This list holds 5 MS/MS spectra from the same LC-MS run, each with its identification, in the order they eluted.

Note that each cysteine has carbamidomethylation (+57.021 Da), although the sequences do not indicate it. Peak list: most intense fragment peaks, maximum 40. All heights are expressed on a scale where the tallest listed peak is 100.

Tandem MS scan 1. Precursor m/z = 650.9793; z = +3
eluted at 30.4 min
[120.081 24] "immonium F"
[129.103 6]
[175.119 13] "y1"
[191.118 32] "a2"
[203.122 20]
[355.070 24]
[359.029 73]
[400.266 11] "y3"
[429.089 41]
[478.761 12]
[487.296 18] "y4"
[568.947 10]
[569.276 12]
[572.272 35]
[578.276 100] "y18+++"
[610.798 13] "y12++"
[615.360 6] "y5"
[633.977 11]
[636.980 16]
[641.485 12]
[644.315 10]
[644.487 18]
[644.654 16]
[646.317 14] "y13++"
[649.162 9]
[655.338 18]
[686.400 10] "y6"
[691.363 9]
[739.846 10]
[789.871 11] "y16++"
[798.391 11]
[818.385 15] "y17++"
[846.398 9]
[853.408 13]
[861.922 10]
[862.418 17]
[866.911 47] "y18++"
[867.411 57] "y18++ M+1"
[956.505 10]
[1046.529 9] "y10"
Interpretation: AFPGTGEASSGSTDAQSPKR [confident]
Modified residues: none
Explained intensity: 47%
Residues the ladder does not order: A1-F2, T5-E7, G11-D14, P18-K19

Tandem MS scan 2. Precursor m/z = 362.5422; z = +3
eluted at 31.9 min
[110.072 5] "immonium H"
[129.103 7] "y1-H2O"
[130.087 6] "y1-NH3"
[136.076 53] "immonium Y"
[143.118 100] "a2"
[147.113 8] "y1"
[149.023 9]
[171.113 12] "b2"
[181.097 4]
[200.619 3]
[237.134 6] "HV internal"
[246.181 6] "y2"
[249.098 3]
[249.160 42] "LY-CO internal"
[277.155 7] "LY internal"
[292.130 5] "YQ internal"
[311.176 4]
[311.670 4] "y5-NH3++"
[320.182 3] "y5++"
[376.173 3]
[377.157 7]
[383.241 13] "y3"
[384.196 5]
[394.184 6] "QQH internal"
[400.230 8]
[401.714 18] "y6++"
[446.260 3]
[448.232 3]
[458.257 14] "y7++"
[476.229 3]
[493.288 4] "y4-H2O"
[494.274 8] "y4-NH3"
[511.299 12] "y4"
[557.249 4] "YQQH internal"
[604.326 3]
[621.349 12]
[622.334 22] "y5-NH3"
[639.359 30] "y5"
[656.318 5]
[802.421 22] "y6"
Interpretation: GILYQQHVK [confident]
Modified residues: none
Explained intensity: 85%
Residues the ladder does not order: G1-I2

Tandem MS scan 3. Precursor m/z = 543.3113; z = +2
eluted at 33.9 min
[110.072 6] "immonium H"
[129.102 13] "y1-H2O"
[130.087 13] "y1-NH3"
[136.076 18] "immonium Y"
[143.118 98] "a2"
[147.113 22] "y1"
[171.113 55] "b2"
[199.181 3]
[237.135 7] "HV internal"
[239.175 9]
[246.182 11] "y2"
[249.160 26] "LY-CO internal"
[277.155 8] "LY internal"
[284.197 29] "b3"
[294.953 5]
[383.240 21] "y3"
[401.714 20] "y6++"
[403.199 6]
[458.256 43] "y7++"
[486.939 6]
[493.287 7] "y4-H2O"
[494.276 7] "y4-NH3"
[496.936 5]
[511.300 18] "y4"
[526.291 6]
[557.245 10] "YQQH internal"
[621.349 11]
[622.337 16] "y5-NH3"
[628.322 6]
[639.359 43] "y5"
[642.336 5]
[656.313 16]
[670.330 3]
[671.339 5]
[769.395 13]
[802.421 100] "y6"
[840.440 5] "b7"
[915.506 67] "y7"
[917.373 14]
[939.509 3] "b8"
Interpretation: GILYQQHVK [confident]
Modified residues: none
Explained intensity: 86%
Residues the ladder does not order: G1-I2

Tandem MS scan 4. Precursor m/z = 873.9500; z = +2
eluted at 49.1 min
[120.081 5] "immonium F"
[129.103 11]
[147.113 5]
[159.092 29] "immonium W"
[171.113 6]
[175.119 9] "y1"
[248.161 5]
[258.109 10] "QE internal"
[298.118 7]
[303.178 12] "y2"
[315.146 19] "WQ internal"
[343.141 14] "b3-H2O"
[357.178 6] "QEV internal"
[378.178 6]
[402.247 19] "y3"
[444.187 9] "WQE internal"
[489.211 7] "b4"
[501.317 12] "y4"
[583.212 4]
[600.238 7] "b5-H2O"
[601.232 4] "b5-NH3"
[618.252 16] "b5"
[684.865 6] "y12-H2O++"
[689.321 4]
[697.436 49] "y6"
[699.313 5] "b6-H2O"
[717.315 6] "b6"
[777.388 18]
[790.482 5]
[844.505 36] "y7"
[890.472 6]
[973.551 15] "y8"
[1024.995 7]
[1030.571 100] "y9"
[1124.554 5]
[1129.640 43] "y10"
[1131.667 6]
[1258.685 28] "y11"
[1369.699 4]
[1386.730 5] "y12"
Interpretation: SSWQEVGEFPVVVQR [confident]
Modified residues: none
Explained intensity: 83%
Residues the ladder does not order: S1-W3, P10-V11

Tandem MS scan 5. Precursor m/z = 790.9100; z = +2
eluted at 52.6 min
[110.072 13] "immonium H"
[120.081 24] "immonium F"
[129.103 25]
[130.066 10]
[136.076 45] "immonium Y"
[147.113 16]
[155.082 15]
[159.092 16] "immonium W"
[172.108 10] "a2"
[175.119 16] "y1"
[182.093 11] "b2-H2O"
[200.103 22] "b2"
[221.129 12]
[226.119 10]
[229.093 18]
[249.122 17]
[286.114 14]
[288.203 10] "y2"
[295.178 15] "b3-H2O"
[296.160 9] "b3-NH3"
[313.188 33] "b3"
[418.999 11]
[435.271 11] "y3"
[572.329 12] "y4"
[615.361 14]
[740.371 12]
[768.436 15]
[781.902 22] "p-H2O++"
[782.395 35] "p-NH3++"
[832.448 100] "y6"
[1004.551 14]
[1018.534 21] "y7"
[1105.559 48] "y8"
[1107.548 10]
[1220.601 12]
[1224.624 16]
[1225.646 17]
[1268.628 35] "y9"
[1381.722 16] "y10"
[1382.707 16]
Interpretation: QALYSWPYHFLR [confident]
Modified residues: none
Explained intensity: 66%
Residues the ladder does not order: Q1-A2, P7-Y8

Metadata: The sample material stems from Homo sapiens. Spectra were acquired by HCD fragmentation.